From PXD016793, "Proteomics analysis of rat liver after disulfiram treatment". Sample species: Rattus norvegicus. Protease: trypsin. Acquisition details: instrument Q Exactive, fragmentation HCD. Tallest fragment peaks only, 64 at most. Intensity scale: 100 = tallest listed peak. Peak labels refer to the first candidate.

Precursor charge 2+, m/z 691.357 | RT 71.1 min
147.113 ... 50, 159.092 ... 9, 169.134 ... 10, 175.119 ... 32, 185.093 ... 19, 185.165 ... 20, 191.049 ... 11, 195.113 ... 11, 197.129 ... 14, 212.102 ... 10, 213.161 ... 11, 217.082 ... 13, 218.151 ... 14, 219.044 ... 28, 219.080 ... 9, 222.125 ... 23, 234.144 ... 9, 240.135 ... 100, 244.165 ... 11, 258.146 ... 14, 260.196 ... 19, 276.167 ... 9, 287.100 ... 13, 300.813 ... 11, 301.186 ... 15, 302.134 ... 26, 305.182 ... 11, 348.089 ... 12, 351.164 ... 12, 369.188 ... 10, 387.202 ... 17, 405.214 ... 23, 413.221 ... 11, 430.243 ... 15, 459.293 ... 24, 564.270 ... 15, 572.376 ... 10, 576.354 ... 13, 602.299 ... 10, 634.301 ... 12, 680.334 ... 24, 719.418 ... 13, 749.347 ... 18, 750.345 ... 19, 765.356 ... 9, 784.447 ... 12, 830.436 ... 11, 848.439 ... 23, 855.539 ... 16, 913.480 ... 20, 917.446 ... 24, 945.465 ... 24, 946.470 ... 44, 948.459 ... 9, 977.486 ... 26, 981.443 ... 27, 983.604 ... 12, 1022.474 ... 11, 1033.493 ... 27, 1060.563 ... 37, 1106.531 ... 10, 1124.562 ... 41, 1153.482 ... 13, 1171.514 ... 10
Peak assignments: y1 +K = 147.113 | y2 +I = 260.196 | y4 +AQ = 459.293 | y5 +I = 572.376 | y6 +M(+15.99) = 719.418 | y7 +E = 848.439 | y8 +E = 977.486 | y9 +F = 1124.562 | b2 +EK = 258.146 | b3 +F = 405.214 | y7-H2O = 830.436 | y9-CH4SO = 1060.563 | b2-H2O = 240.135 | b3-H2O = 387.202
Proposed peptide: EKFEEM(+15.99)IAQIK
Confidence in the match: confident
Modifications: oxidation on M6 | Calculated mass: 1380.6959 Da | Backbone bonds with an ion: 8 of 10 | Stretches of unproven order: E1-K2, A8-Q9